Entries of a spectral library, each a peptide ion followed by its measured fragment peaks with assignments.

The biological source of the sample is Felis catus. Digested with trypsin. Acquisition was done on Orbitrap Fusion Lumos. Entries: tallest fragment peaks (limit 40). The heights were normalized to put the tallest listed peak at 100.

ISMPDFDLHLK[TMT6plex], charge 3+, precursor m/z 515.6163
104.053 32 imm. M
110.071 13 imm. H
143.081 7
173.128 18 a2
183.113 7 b2-H2O
185.092 6 int. PD-CO
191.085 7
201.123 20 b2
213.087 21 int. PD
230.170 9 tag ion
251.150 11 int. LH
263.102 5 int. DF
313.713 31 y3^2+
360.155 9 int. PDF
370.255 15 y4^2+
376.275 72 y1
378.129 7 int. DFD
405.231 13 y8^3+
427.768 7 y5^2+
475.182 47 int. PDFD
489.359 100 y2
501.302 27 y6^2+
558.816 20 y7^2+
560.271 13
588.265 11 int. PDFDL
598.336 9 y8-H2O^2+
607.342 90 y8^2+
626.418 77 y3
628.350 5
672.862 8 y9^2+
697.329 9
716.379 8 y10^2+
725.324 16 int. PDFDLH
739.502 20 y4
838.407 7
854.528 18 y5
1001.596 7 y6
1056.548 5
1116.620 7 y7
1213.673 10 y8
Certainty: firm

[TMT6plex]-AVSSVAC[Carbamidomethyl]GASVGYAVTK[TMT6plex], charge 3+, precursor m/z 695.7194
110.071 14
133.043 13 imm. C(cam)
136.076 24 imm. Y
230.170 42 tag ion
337.208 13
358.119 13
372.727 28
376.276 75 y1
407.238 17
435.748 22
477.324 100 y2
481.254 28
489.361 14
500.305 16
516.772 21
551.282 15
560.286 14
574.343 23 b4
576.393 52 y3
599.374 21
647.431 56 y4
655.399 13 b5-H2O
660.354 17
663.876 19
673.411 59 b5
736.432 13
744.448 89 b6
762.447 15
810.493 22 y5
867.516 89 y6
904.482 21 b7
961.501 25 b8
974.537 14
1023.063 14
1032.538 23 b9
1053.617 13 y8
1101.558 33 b10-H2O
1119.568 17 b10
1232.700 13
1235.705 19
Certainty: firm

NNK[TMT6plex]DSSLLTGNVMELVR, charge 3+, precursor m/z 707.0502
110.071 7
120.081 12
136.076 11
175.119 14 y1
201.124 8 int. SL
230.171 32 tag ion
376.277 9
387.272 10 y3
516.314 8 y4
647.355 36 y5
654.849 8
655.100 10
676.612 9
679.105 7
679.354 8
683.359 12
683.611 23
683.861 18
701.378 13 b4
722.127 9
722.380 9
746.423 15 y6
788.411 9 b5
809.311 9
857.435 7 b6-H2O
858.424 8
860.465 19 y7
873.130 14
875.442 17 b6
900.463 7 y8-NH3
910.809 8
917.487 61 y8
946.513 8
960.530 11 a7
988.525 18 b7
1018.534 100 y9
1041.396 8
1113.608 7 y10-H2O
1131.619 44 y10
1244.700 9 y11
Certainty: firm